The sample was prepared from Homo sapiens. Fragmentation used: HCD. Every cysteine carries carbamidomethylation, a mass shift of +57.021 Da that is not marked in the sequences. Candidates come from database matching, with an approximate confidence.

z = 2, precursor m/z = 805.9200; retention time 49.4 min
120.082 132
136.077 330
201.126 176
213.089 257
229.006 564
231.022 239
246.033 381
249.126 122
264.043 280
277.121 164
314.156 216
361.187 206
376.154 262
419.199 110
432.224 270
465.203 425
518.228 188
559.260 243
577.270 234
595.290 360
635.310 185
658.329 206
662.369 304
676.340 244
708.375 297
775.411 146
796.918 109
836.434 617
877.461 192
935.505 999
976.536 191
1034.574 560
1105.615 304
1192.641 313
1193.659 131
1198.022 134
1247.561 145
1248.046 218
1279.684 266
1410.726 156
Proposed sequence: VTMSSAVVQLYAADR
Conf.: almost certain, 99%
Other possibilities: none
Chemical formula: C69H115N19O23S
Monoisotopic mass: 1609.8134 Da
Protein match: Actin nucleation-promoting factor WASL (WASL, O00401)
Fragment assignments: 136.077 immonium Y | 201.126 b2 | 314.156 b3-H2O | 361.187 y3 | 419.199 b4 | 432.224 y4 | 559.260 b6-H2O | 577.270 b6 | 595.290 y5 | 658.329 b7-H2O | 676.340 b7 | 708.375 y6 | 775.411 b8 | 796.918 precursor-H2O++ | 836.434 y7 | 935.505 y8 | 1034.574 y9 | 1105.615 y10 | 1192.641 y11 | 1279.684 y12 | 1410.726 y13